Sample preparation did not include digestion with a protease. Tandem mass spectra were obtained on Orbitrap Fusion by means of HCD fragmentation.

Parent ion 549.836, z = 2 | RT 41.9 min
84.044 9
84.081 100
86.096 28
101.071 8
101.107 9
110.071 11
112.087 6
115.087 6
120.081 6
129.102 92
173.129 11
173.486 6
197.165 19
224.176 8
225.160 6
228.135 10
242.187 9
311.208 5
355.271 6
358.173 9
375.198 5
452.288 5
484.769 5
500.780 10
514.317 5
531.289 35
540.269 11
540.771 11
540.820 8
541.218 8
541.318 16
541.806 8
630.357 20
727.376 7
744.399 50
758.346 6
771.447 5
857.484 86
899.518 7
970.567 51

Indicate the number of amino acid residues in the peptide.
It contains 10 residues.

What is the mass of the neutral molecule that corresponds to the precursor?
1097.657 Da, calculated as (m/z − 1.00728) × 2.

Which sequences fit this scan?
1. KLLNVGVREA: confident, 99%

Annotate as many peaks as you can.
84.044 imm E-H2O, 84.081 imm K-NH3, 86.096 imm L/I, 101.107 a1, 112.087 imm R-NH3, 224.176 b2-H2O, 225.160 b2-NH3, 228.135 int(LN), 242.187 b2, 355.271 b3, 358.173 y3-NH3, 375.198 y3, 452.288 b4-NH3, 531.289 y5, 541.318 parent-NH3 2+, 630.357 y6, 727.376 y7-NH3, 744.399 y7, 857.484 y8, 970.567 y9

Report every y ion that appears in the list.
y3, y5, y6, y7, y8 and y9.

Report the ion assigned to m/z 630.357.
m/z 630.357 is assigned as y6, that is, the last 6 residues (VGVREA), charge 1+.